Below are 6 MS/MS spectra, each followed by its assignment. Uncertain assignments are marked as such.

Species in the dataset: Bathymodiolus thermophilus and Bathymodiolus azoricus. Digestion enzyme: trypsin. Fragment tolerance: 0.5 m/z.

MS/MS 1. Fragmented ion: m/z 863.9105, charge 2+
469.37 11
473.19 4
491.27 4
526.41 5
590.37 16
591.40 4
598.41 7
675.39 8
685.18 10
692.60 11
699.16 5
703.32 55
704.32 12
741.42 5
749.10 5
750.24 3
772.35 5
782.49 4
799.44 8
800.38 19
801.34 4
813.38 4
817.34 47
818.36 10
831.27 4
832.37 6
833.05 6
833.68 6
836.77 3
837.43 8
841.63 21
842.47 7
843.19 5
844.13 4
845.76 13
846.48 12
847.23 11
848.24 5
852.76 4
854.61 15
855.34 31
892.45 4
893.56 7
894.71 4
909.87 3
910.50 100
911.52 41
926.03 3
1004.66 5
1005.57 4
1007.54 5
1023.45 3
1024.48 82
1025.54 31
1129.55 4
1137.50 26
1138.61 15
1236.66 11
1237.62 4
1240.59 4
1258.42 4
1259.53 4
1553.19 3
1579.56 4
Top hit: N(deam)DIM(ox)VLNPNTEFFR
Match confidence: 0.98
Other candidates: n/a
Calculated mass: 1725.8032 Da | Mass error: +1.9 ppm
Peak labels: 469.37 is y_3, 598.41 is y_4, 813.38 is y_6, 910.50 is y_7, 1024.48 is y_8, 1137.50 is y_9, 1236.66 is y_10, 692.60 is y_11^2, 491.27 is b_4, 590.37 is b_5, 703.32 is b_6, 817.34 is b_7, 1129.55 is b_10, 892.45 is y_7-H2O, 1007.54 is y_8-NH3, 473.19 is b_4-H2O, 799.44 is b_7-H2O, 800.38 is b_7-NH3, 1240.59 is b_11-H2O, 675.39 is a_6, 855.34 is prec-H2O^2, 591.40 is b_5 M+1, 704.32 is b_6 M+1, 801.34 is b_7-NH3 M+1, 818.36 is b_7 M+1, 911.52 is y_7 M+1, 1025.54 is y_8 M+1, 1138.61 is y_9 M+1, 1237.62 is y_10 M+1

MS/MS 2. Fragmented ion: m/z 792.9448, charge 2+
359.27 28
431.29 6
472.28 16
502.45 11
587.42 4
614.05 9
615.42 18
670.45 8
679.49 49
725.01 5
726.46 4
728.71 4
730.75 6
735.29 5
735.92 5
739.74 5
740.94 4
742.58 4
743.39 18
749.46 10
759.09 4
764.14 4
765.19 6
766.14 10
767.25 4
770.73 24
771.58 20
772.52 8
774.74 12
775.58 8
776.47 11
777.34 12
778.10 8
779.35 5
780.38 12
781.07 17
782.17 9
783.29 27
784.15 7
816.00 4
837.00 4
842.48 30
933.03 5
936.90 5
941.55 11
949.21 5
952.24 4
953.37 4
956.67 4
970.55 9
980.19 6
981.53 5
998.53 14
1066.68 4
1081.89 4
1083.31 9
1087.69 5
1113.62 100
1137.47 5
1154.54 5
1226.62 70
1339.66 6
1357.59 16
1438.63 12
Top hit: NLMLN(deam)GVNILANAVK
Match confidence: 0.99
Other candidates: n/a
Calculated mass: 1583.8705 Da | Mass error: +2.9 ppm
Peak labels: 431.29 is y_4, 502.45 is y_5, 615.42 is y_6, 842.48 is y_8, 941.55 is y_9, 998.53 is y_10, 1113.62 is y_11, 1226.62 is y_12, 614.05 is y_12^2, 1357.59 is y_13, 679.49 is y_13^2, 735.92 is y_14^2, 359.27 is b_3, 472.28 is b_4, 587.42 is b_5, 743.39 is b_7, 970.55 is b_9, 1154.54 is b_11, 1339.66 is b_13, 1438.63 is b_14, 981.53 is y_10-NH3, 726.46 is b_7-NH3, 953.37 is b_9-NH3, 1066.68 is b_10-NH3, 1137.47 is b_11-NH3

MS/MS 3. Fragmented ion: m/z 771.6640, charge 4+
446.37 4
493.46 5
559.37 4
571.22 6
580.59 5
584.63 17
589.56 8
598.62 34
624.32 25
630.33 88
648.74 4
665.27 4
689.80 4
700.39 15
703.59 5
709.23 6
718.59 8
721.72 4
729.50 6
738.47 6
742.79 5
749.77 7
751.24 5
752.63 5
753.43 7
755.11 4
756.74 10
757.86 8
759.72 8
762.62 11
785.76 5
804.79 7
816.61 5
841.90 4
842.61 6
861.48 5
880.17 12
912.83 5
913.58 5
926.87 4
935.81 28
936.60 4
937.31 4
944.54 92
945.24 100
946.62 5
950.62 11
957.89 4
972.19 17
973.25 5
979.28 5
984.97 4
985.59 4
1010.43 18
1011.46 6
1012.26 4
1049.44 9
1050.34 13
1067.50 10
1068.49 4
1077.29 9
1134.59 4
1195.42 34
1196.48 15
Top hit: GKYPYNFDPIPANTHNLPLN(deam)SGLLVLSK
Match confidence: 0.45
Other candidates: GKYPYNFDPIPANTHN(deam)LPLNSGLLVLSK, 0.30; GKYPYNFDPIPAN(deam)THNLPLNSGLLVLSK, 0.10; GKYPYNFDPIPANTHNLPLNSGLLVLSK with an M+1 precursor, 0.05
Peak labels (top candidate): 559.37 is y_5, 729.50 is y_7, 816.61 is y_8, 753.43 is y_14^2, 945.24 is y_18^2, 630.33 is y_18^3, 1050.34 is y_20^2, 985.59 is b_8, 1195.42 is b_10, 598.62 is b_10^2, 972.19 is b_17^2, 1077.29 is b_19^2, 1134.59 is b_20^2, 756.74 is b_20^3, 880.17 is b_24^3 or y_24^3, 1196.48 is b_10 M+1

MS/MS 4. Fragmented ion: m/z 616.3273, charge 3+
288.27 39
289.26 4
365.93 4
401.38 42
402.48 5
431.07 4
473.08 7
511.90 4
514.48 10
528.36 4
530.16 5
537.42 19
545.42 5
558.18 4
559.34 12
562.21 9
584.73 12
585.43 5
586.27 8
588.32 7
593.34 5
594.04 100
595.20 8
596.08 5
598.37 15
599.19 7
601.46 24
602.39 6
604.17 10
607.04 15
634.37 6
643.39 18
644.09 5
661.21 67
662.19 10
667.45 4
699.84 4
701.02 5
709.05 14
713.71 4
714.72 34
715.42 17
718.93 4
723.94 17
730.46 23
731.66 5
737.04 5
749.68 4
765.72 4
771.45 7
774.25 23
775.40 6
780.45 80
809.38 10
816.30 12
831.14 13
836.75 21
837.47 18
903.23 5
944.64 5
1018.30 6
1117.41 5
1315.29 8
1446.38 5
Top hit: DIATISDGNVEEKSIVR with an M+1 precursor
Match confidence: 0.95
Other candidates: n/a
Calculated mass: 1844.9480 Da
Peak labels: 431.07 is y_7^2, 537.42 is y_9^2, 774.25 is y_14^2, 809.38 is y_15^2, 401.38 is b_4, 514.48 is b_5, 601.46 is b_6, 730.46 is b_14^2, 836.75 is b_16^2, 585.43 is y_5-NH3, 713.71 is y_6-H2O, 402.48 is b_4 M+1

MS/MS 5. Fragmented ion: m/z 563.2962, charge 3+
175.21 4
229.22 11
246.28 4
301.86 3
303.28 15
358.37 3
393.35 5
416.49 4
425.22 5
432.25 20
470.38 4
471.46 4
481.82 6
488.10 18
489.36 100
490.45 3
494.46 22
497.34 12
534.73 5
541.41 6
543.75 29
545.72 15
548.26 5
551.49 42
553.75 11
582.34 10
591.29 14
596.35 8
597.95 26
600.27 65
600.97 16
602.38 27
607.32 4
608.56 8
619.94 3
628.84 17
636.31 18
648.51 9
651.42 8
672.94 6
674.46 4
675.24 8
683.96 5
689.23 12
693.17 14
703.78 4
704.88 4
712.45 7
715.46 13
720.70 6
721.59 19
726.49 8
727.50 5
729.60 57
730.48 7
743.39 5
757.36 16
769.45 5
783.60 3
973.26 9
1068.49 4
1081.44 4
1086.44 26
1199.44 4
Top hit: N(deam)STLAPLGSMLIGEGAR
Match confidence: 0.98
Other candidates: n/a
Calculated mass: 1686.8611 Da | Mass error: +3.4 ppm
Peak labels: 246.28 is y_2, 303.28 is y_3, 432.25 is y_4, 489.36 is y_5, 602.38 is y_6, 301.86 is y_6^2, 715.46 is y_7, 358.37 is y_7^2, 600.97 is y_12^2, 636.31 is y_13^2, 693.17 is y_14^2, 743.39 is y_15^2, 488.10 is b_5, 1086.44 is b_11, 600.27 is b_12^2, 628.84 is b_13^2, 757.36 is b_16^2, 229.22 is y_2-NH3, 470.38 is b_5-H2O, 1068.49 is b_11-H2O, 591.29 is b_12-H2O^2, 619.94 is b_13-H2O^2, 490.45 is y_5 M+1

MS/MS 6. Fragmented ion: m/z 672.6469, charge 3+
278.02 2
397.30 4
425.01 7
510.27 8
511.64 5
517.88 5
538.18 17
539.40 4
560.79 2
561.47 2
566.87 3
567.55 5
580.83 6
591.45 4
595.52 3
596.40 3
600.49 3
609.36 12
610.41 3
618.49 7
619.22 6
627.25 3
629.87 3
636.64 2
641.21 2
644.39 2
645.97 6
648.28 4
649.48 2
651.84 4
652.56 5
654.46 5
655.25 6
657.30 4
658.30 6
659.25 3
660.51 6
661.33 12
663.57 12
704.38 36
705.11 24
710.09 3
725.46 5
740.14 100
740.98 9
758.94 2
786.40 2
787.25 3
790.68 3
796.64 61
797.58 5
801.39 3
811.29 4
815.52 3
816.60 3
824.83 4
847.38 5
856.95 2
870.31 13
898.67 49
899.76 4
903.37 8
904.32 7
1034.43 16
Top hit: GYGFIAGDN(deam)GNQYFVHQK
Match confidence: 0.85
Other candidates: GYGFIAGDNGN(deam)QYFVHQK, 0.05
Localization is not certain.
Calculated mass: 2014.9173 Da | Mass error: +0.8 ppm
Peak labels (top candidate): 658.30 is y_5, 560.79 is y_9^2, 704.38 is y_12^2, 740.14 is y_13^2, 796.64 is y_14^2, 870.31 is y_15^2, 898.67 is y_16^2, 278.02 is b_3, 425.01 is b_4, 538.18 is b_5, 609.36 is b_6, 610.41 is b_6 M+1, 659.25 is y_5 M+1